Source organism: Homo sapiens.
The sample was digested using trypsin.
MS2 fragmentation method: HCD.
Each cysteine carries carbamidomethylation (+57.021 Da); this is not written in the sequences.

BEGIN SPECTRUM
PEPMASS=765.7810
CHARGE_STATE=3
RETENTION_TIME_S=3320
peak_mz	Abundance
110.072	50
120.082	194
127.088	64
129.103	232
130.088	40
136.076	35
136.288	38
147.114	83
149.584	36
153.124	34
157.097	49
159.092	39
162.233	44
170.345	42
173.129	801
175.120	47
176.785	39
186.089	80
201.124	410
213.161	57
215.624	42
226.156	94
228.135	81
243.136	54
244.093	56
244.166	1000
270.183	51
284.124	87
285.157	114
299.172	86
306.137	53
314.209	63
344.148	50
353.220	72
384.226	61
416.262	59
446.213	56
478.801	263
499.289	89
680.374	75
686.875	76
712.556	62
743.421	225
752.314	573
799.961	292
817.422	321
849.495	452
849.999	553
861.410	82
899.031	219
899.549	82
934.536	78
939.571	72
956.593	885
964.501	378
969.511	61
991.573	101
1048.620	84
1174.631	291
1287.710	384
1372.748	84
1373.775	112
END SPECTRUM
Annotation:
y1	175.120
y3	416.262
y8	956.593
y8++	478.801
y12	1372.748
y12++	686.875
y13++	743.421
y14++	799.961
y15++	849.495
y16++	899.031
y18++	991.573
b2	201.124
b3	314.209
b5	499.289
y8-NH3	939.571
a2	173.129
int NA	186.089
int VL	213.161
int LN	228.135
int AVV	270.183
int NAV	285.157
int LNA	299.172
int IDD	344.148
int NAVV	384.226
y15++ 13C	849.999
Best hit: SILNAVVLIDDSVPTTKIQIR
Reliability: confident, 99%
Mods: none
Formula: C102H179N27O32
Theoretical neutral mass: 2294.3209 Da
Error: +0.1 ppm
Intensity explained: 51%
From protein: UBX domain-containing protein 2B (UBXN2B, Q14CS0)
Protein positions: 242-262
Species: Homo sapiens
Observed mass: 2294.321 Da
Order not fixed by the main ion series: S1-I2, N4-A5, D10-V13, P14-I18, Q19-I20